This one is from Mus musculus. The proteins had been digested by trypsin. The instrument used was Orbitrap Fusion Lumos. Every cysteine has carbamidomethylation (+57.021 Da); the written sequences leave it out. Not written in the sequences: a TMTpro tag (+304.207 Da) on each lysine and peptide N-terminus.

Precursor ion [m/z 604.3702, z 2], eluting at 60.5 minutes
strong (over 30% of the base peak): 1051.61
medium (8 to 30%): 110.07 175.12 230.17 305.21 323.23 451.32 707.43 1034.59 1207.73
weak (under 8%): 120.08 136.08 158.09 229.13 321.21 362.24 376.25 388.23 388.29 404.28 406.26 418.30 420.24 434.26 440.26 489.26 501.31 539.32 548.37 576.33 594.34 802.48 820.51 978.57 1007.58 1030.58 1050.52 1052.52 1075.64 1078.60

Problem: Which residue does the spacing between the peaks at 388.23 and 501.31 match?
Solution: The residue matching the gap of 113.08 is leucine or isoleucine (L/I), residue mass 113.08.

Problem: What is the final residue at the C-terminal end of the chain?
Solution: Arginine, R.

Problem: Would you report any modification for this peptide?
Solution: The answer is no.

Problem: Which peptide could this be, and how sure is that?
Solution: TSTILAAAR (confidence 99%)

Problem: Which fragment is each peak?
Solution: y1-NH3+ (158.09), y1+ (175.12), y2-NH3+ (229.13), intact tag (305.21), y4+ (388.23), b1+ (406.26), y5+ (501.31), b3-H2O+ (576.33), b3+ (594.34), b4+ (707.43), y8+ (802.48), b5+ (820.51), parent+ (1207.73)

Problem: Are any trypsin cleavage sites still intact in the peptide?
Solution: No, none.

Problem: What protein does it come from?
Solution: Replication factor C subunit 4 (Rfc4, Q99J62), residues 85 to 93.